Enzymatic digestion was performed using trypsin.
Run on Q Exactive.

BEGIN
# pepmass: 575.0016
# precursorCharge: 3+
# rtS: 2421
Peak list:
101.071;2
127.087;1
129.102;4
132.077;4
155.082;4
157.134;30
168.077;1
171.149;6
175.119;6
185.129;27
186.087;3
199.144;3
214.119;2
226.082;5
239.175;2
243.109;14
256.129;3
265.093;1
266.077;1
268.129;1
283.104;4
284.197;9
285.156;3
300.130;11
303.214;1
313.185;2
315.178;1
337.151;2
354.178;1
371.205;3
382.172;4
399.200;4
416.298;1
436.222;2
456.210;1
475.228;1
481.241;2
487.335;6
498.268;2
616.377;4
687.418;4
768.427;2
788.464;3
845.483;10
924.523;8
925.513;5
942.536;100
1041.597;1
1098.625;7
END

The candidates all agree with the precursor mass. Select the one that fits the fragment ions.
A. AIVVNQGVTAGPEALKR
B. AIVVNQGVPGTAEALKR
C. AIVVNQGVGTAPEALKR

B. Number of matched b and y ions: 10 for A, 13 for B and 10 for C.

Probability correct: 99%
What each peak is: immonium Q 101.07, internal PG-CO 127.09, internal PG 155.08, a2 157.13, internal VV-CO 171.15, y1 175.12, b2 185.13, internal QG 186.09, internal VV 199.14, internal VN 214.12, internal NQ 243.11, internal PGT 256.13, b3 284.20, internal QGV 285.16, internal NQG 300.13, y2 303.21, internal VVN 313.19, internal VNQG 399.20, y3 416.30, internal PGTAE 456.21, y4 487.34, y5 616.38, y6 687.42, y7 788.46, y8 845.48, y9-H2O 924.52, y9-NH3 925.51, y9 942.54, y10 1041.60, y11 1098.63